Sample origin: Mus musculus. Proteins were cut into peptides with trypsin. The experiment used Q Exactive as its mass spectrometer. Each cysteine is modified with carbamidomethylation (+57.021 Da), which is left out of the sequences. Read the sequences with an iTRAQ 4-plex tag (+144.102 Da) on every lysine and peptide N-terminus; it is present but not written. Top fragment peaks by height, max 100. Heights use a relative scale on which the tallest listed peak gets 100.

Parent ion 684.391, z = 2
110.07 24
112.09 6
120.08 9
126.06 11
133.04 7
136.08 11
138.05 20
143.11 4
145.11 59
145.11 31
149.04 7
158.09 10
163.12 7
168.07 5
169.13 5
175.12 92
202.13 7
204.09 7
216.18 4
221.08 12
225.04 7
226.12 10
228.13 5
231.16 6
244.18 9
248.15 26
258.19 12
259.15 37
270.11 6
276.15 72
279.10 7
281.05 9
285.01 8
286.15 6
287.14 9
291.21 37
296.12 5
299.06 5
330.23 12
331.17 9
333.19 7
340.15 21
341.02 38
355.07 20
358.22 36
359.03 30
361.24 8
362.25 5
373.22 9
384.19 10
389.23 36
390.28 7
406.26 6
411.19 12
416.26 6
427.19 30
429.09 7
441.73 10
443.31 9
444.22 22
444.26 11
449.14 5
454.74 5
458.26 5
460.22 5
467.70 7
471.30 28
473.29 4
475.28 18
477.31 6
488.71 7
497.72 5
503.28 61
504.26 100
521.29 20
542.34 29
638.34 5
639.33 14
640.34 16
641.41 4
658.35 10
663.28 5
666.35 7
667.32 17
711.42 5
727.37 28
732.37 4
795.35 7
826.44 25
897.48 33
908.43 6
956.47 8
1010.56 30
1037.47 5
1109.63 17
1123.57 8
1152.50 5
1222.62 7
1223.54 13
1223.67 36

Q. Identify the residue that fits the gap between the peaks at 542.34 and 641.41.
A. gap=99.07; residue=valine (V); residue mass=99.07

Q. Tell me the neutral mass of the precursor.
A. 1366.767 Da. Working: subtract the proton mass 1.00728 from the m/z, then multiply by 2.

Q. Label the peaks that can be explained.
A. 175.12 is y1, 444.22 is y4, 640.34 is y6, 727.37 is y7, 826.44 is y8, 897.48 is y9, 1010.56 is y10, 1109.63 is y11, 259.15 is b1, 358.22 is b2, 471.30 is b3, 542.34 is b4, 641.41 is b5, 158.09 is y1-NH3, 427.19 is y4-NH3, 711.42 is b6-NH3, 231.16 is a1, 330.23 is a2, 443.31 is a3, 270.11 is PGD internal, 112.09 is immonium R-NH3, 145.11 is intact tag

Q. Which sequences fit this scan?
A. NVLAVSPVPGDR 99%

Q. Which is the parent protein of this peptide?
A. Sperm flagellar protein 2 (Spef2, Q8C9J3), residues 578 to 589.

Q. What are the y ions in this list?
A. y1, y4, y6, y7, y8, y9, y10 and y11.